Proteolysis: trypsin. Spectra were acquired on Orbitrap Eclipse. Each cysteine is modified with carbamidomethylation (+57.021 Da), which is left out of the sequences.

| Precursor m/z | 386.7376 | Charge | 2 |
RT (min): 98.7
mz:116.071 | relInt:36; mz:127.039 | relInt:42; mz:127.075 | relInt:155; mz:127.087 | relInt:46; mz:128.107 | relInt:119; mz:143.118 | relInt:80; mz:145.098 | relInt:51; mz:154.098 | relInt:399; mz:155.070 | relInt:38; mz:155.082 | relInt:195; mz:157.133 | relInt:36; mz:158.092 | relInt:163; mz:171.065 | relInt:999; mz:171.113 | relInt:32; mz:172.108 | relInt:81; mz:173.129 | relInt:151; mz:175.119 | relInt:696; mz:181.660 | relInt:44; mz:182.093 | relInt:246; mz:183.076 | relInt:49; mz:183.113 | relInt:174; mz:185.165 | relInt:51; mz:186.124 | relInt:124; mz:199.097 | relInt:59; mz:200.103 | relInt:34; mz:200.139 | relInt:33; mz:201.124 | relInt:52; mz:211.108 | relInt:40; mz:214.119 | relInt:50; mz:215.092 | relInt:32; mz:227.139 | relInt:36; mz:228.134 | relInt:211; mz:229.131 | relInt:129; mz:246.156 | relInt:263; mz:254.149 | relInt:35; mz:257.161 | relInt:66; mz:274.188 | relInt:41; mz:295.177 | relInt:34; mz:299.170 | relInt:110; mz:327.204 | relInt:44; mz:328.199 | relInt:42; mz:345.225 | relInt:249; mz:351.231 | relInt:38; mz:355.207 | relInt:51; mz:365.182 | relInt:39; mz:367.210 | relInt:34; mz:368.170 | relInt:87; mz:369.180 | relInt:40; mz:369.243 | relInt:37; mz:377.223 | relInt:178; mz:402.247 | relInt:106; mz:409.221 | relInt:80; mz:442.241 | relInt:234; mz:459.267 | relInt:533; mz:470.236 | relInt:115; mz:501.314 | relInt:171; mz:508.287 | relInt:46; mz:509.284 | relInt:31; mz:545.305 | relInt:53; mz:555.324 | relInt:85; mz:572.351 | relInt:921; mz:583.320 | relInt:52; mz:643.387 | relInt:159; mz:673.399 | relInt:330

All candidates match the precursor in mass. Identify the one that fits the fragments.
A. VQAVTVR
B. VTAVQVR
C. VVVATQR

VTAVQVR, labeled B.

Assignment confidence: 0.99
Peaks accounted for: 158.092 -> y1-NH3; 173.129 -> a2; 175.119 -> y1; 183.113 -> b2-H2O; 201.124 -> b2; 254.149 -> b3-H2O; 257.161 -> y2-NH3; 274.188 -> y2; 299.170 -> int. AVQ; 327.204 -> int. VQV; 328.199 -> y6-H2O 2+; 402.247 -> y3; 501.314 -> y4; 555.324 -> y5-NH3; 572.351 -> y5; 673.399 -> y6